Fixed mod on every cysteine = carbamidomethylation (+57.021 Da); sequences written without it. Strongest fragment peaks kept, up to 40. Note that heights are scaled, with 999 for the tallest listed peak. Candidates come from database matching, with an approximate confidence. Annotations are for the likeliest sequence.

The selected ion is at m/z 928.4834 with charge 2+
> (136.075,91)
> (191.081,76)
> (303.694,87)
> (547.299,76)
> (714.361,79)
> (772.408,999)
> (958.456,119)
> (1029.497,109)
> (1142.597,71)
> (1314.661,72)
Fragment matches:
m/z 547.299: y(5)
m/z 714.361: b(7)
m/z 772.408: y(8)
m/z 958.456: y(10)
m/z 1029.497: y(11)
m/z 1142.597: y(12)
m/z 1314.661: y(14)
Likeliest peptide: AIDELTALAADPGAPFAGR (0.90)
Modified residues: none
Formula: C82H130N22O27
Intensity explained: 86%
Backbone bonds with an ion: 6 of 18
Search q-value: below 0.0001
Taxon: Amycolatopsis mediterranei
Residues whose order the peaks leave open: A1-L5, T6-A7, A10-D11, P12-A14, P15-R19

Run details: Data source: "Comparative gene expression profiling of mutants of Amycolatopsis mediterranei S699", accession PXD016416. The sample originates from Amycolatopsis mediterranei S699. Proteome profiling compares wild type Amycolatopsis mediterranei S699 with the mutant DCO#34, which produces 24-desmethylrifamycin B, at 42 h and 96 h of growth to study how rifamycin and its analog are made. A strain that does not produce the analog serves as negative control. Sample conditions: material: cells. enzyme=trypsin. The instrument in this experiment was Q Exactive.